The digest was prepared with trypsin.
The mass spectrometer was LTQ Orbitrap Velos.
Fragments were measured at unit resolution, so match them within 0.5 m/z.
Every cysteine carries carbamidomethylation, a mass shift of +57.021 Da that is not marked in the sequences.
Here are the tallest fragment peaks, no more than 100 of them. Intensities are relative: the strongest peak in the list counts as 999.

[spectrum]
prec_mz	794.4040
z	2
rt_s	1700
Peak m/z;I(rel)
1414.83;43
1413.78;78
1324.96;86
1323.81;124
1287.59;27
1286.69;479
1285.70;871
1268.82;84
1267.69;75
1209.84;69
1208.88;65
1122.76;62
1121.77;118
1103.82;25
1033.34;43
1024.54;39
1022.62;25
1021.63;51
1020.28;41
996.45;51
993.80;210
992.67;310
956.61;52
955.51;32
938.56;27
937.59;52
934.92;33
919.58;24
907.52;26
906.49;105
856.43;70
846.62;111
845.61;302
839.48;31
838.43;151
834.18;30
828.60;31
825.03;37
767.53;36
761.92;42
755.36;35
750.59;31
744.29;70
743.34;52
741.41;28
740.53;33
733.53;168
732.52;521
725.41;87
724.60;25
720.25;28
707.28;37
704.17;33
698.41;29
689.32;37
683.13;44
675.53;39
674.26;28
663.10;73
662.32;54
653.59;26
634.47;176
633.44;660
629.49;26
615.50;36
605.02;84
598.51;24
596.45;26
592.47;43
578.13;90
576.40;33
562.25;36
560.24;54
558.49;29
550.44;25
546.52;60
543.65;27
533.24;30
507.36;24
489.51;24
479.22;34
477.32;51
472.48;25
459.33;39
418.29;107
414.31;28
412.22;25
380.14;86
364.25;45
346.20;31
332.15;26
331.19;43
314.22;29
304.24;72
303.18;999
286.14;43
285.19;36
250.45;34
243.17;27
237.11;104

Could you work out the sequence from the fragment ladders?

The precursor at m/z 794.4040 with charge 2+ has a neutral mass of 1586.793 Da.

The y series goes from the C-terminus, and its starting value is water plus a proton (19.018):
y2 303.18: +284.16 = a gap that may be F + H, or H + M(+15.99), or K/Q + R (this step gives no order)
y3 418.29: +115.11 = D
y4 546.52: +128.23 = K/Q
y5 633.44: +86.92 = S
y6 732.52: +99.08 = V
y7 845.61: +113.09 = L/I
y8 992.67: +147.06 = F
y9 1121.77: +129.10 = E
y11 1323.81: +202.04 = a gap that may be A + M, or D + S, or T + T (this step gives no order)
End of the y ladder to MH+: 263.99 = a gap that may be T + Y (this step gives no order)

With a proton (1.007) as the starting point, the b ladder from the N-terminus reads:
b? 380.14: +379.13 = an unread stretch
b? 743.34: +363.20 = an unread stretch
b? 856.43: +113.09 = L/I
b? 955.51: +99.08 = V
b? 1285.70: +330.19 = an unread stretch
b? 1413.78: +128.08 = K/Q
Interval from the last b ion to the full peptide (MH+ less H2O): 156.01 = R

Across the two ladders, b 380.14 to the complement of y 1323.81: 115.14 = D
Across the two ladders, b 380.14 to the complement of y 1121.77: 86.90 = S

These singly charged ions give only part of the sequence: (263.99 Da)DSEFLVS(K/Q)D(K/Q)R. L is written for L/I.

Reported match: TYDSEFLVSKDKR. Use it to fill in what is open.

- TY: calculated 264.111, observed 263.99
Its calculated mass is 1586.794 Da, and the precursor gives 1586.793.

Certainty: confident, 99%
Annotated peaks:
mz,ion
303.18,y2+
418.29,y3+
546.52,y4+
633.44,y5+
732.52,y6+
845.61,y7+
992.67,y8+
1121.77,y9+
605.02,y10++
1323.81,y11+
380.14,b3+
743.34,b6+
856.43,b7+
955.51,b8+
1285.70,b11+
1413.78,b12+
615.50,y5-H2O+
828.60,y7-NH3+
725.41,b6-H2O+
838.43,b7-H2O+
937.59,b8-H2O+
1024.54,b9-H2O+
1267.69,b11-H2O+
237.11,a2+
634.47,y5+ isotope
733.53,y6+ isotope
839.48,b7-H2O+ isotope
846.62,y7+ isotope
938.56,b8-H2O+ isotope
993.80,y8+ isotope
1122.76,y9+ isotope
1286.69,b11+ isotope
1324.96,y11+ isotope
1414.83,b12+ isotope